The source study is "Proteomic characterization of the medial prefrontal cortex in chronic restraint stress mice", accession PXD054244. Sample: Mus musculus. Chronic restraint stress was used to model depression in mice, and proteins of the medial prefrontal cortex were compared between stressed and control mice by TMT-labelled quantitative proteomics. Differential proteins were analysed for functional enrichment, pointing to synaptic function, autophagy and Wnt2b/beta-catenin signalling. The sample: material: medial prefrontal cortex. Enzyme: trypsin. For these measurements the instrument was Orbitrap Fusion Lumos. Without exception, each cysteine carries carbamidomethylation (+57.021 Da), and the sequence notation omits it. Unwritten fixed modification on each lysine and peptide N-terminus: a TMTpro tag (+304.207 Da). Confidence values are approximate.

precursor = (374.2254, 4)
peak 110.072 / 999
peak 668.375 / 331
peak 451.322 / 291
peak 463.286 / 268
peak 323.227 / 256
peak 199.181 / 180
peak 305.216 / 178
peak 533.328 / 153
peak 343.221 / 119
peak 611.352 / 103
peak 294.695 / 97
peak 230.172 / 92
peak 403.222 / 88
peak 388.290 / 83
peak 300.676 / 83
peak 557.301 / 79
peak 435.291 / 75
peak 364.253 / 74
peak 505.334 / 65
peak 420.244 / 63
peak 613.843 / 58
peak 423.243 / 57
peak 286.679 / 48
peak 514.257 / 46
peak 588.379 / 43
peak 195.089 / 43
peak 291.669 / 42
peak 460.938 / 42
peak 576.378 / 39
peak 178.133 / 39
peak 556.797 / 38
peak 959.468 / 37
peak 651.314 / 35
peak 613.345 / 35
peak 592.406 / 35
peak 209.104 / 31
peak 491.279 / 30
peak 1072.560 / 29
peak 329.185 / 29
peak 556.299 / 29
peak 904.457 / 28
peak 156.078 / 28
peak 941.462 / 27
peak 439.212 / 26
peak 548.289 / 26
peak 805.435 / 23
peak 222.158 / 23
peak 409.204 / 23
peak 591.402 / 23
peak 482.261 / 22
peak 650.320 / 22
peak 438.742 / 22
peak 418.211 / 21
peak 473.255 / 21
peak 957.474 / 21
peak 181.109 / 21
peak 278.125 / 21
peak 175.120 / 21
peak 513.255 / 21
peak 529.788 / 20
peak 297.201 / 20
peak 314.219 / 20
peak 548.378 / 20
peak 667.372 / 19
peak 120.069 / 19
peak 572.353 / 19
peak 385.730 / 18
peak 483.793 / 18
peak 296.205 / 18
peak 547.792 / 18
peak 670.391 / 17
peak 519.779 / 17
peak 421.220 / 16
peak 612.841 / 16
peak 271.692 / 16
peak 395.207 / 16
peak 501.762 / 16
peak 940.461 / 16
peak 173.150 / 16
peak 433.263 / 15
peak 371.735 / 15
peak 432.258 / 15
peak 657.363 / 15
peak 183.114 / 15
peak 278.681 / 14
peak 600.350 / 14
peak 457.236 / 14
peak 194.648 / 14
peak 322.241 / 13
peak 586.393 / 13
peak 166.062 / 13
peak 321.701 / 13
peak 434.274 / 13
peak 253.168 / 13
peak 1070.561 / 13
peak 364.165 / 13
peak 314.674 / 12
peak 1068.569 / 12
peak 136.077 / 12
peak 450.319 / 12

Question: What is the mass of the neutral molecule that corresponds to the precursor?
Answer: Using (m/z − 1.00728) × 4, the mass is 1492.872 Da.

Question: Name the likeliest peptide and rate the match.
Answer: {"IISAHGCK": "very strong, 99%"}

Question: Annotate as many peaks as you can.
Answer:
110.07: imm(H)
305.22: tag ion
403.22: y4^2+
433.26: b6-H2O^2+
438.74: y5^2+
451.32: y1
473.26: y6-H2O^2+
482.26: y6^2+
529.79: y7-H2O^2+
611.35: y2
668.38: y3
805.44: y4